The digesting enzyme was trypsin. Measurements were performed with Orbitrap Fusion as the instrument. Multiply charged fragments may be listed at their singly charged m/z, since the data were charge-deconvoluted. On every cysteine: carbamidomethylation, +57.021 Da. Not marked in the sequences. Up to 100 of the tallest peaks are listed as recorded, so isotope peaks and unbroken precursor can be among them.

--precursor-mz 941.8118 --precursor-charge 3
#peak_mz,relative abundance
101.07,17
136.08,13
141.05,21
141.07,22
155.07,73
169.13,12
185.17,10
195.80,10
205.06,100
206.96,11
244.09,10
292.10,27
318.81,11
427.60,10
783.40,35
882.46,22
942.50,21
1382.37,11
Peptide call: M(+15.99)GSPVTINQVLDQETAQLVAEELGHK
Assignment confidence: tentative, 60%
Other candidates: -
Precursor neutral mass: 2822.414 Da
Identified fragments: 783.40 [y7] | 882.46 [y8] | 205.06 [b2] | 292.10 [b3] | 141.07 [b2-CH4SO] | 244.09 [int DQ] | 101.07 [imm Q]